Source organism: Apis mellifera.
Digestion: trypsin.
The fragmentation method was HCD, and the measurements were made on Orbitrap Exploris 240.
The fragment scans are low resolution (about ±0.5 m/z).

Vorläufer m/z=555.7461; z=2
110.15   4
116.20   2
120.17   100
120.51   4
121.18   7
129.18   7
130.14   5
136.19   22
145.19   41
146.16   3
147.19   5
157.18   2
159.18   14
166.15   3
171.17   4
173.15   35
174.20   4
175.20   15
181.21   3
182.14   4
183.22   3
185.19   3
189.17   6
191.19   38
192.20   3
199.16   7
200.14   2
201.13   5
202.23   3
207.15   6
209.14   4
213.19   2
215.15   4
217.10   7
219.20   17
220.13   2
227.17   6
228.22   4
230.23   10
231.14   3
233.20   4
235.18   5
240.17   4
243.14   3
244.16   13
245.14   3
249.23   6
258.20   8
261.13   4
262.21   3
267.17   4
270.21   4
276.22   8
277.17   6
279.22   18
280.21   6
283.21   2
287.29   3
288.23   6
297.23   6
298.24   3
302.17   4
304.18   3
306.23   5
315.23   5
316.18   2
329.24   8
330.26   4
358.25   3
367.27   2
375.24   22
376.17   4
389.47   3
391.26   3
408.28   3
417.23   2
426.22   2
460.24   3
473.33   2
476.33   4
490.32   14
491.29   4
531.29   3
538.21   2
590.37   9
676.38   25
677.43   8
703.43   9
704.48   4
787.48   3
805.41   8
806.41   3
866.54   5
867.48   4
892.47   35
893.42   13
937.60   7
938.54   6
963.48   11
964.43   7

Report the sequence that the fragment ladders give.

The precursor is at m/z 555.7461, its charge is 2+, and its neutral mass is 1109.478 Da.

Stepping through the y ions from the C-terminus, beginning from water plus a proton (19.018):
y1 175.20: +156.18 = R
y2 304.18: +128.98 = E
y3 375.24: +71.06 = A
y4 490.32: +115.08 = D
y5 676.38: +186.06 = W
y6 805.41: +129.03 = E
y7 892.47: +87.06 = S
y8 963.48: +71.01 = A
Beyond the last y ion, up to the whole peptide (MH+): 147.00 = F

b series, read from the N-terminus, beginning at a proton (1.007):
b2 219.20: +218.19 = tentatively A + F, or A + M(+15.99), or C + D, or M + S, order unknown
b3 306.23: +87.03 = S

The matched peptide reads FASEWDAER and has a calculated mass of 1109.478 Da.

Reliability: high, 99%
Fragment ions: 157.18 [y1-H2O], 159.18 [imm(W)], 175.20 [y1], 191.19 [a2], 201.13 [b2-H2O], 219.20 [b2], 288.23 [b3-H2O], 304.18 [y2], 306.23 [b3], 358.25 [y3-NH3], 375.24 [y3], 376.17 [y3 isotope], 417.23 [b4-H2O], 490.32 [y4], 491.29 [y4 isotope], 676.38 [y5], 677.43 [y5 isotope], 805.41 [y6], 806.41 [y6 isotope], 892.47 [y7], 893.42 [y7 isotope], 963.48 [y8], 964.43 [y8 isotope]